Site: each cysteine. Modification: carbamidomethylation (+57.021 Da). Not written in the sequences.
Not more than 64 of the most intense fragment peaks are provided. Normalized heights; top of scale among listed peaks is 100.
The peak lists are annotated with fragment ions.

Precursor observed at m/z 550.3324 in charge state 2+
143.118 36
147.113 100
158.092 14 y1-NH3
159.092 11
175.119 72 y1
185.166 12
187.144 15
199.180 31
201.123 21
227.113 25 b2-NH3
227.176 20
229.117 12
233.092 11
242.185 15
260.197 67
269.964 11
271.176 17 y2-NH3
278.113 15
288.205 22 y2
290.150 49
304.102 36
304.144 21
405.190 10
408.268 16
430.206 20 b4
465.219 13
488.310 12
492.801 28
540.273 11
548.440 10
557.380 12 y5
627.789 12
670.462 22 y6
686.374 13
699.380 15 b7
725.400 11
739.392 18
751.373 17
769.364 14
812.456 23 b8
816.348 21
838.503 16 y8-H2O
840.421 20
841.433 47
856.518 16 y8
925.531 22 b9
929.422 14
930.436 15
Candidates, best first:
1. SRADLVGLLR (prob. 99%)
PTMs: none | Calculated monoisotopic mass: 1098.6509 Da | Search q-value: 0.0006 | Protein: Phospholysine phosphohistidine inorganic pyrophosphate phosphatase (LHPP, Q0VD18) | Species: Bos taurus | Stretches of unproven order: S1-R2, A3-D4, V6-G7

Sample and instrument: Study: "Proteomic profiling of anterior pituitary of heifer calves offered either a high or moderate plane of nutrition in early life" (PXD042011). Biological source: Bos taurus. Protein cleavage by trypsin. The instrument in this experiment was Q Exactive HF; ions were fragmented by HCD.